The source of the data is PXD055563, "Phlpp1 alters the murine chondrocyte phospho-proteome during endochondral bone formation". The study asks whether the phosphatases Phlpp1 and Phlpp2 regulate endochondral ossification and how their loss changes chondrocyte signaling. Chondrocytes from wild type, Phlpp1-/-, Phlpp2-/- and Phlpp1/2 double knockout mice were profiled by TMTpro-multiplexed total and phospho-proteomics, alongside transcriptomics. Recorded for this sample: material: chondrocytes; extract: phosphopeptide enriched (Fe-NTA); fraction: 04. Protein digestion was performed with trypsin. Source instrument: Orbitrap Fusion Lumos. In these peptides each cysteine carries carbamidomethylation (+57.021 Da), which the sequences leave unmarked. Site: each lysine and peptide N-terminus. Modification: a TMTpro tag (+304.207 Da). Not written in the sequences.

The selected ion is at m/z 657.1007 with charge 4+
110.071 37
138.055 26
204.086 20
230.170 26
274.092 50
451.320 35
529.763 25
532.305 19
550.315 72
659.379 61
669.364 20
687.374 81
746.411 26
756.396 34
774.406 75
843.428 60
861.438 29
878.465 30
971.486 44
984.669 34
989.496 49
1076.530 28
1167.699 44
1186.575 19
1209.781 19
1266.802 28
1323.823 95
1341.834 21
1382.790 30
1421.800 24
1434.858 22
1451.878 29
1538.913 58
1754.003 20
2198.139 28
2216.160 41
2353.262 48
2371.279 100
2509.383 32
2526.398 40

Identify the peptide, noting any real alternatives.
* ASSHSSQSQGGGS[Phospho]VTKK | probable
* ASSHSSQS[Phospho]QGGGSVTKK | unlikely

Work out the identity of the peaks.
y1 = 451.320 | y3 = 984.669 | y8 = 1421.800 | b3 = 550.315 | b4 = 687.374 | b5 = 774.406 | b6 = 861.438 | b7 = 989.496 | b8 = 1076.530 | y6-H3PO4 = 1209.781 | y7-H3PO4 = 1266.802 | y8-H3PO4 = 1323.823 | y9-H3PO4 = 1451.878 | y10-H3PO4 = 1538.913 | y12-H3PO4 = 1754.003 | b3-H2O = 532.305 | b4-H2O = 669.364 | b5-H2O = 756.396 | b6-H2O = 843.428 | b7-H2O = 971.486 | b8-H2O²⁺ = 529.763 | b9-H2O = 1186.575 | a4 = 659.379 | a5 = 746.411 | H immonium = 110.071